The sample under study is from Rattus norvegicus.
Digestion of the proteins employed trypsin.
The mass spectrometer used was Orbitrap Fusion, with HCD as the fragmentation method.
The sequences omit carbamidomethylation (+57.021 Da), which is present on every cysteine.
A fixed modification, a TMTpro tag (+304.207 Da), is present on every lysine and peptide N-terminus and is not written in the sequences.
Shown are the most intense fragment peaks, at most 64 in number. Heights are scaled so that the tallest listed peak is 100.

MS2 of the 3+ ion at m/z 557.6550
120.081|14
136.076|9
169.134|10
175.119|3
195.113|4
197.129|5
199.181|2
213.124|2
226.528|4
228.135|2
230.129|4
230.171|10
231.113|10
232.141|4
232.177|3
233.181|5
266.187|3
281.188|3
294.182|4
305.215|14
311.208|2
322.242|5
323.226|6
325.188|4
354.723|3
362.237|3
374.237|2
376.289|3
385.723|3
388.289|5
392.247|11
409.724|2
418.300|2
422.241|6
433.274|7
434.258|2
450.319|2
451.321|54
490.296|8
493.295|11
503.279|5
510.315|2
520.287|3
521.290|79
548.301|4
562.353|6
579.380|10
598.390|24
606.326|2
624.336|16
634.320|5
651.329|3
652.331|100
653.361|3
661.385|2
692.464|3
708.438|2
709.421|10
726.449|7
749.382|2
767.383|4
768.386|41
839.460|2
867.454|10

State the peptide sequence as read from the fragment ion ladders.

Taking the precursor at m/z 557.6550 with its charge of 3+, we get a neutral mass of 1669.943 Da.

The y series is read from the C-terminus and starts from water plus a proton (19.018):
y1 451.321: +432.303 = K(+304.21)
y2 598.390: +147.069 = F
y3 726.449: +128.059 = Q
Last y ion to whole peptide (MH+): 944.50 = a gap of unknown composition

b ladder as read from the N-terminus, with a proton (1.007) as the base:
b1 392.247: +391.240 = S with the terminal +304.21
b2 521.290: +129.043 = E
b3 652.331: +131.041 = M
b4 749.382: +97.051 = P

Given the precursor mass, the b ion at 749.382 and the y ion at 726.449 break bonds that are 196.13 apart: tentatively P + V, order unknown

What the steps support is SEMP[196.13 Da]QFK; they leave the rest open.

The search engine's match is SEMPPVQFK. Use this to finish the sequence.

196.13: PV, 196.121 by calculation
Total: 1669.936 Da calculated, 1669.943 Da from the precursor.

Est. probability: 99%
Assigned peaks: 120.081 -> F immonium | 169.134 -> int PV-CO | 195.113 -> int PP | 197.129 -> int PV | 228.135 -> int VQ | 294.182 -> int PPV | 305.215 -> cleaved tag | 325.188 -> int PVQ | 392.247 -> b1 | 422.241 -> int PPVQ | 451.321 -> y1 | 493.295 -> a2 | 503.279 -> b2-H2O | 510.315 -> y6++ | 521.290 -> b2 | 598.390 -> y2 | 624.336 -> a3 | 634.320 -> b3-H2O | 652.331 -> b3 | 708.438 -> y3-H2O | 709.421 -> y3-NH3 | 726.449 -> y3 | 749.382 -> b4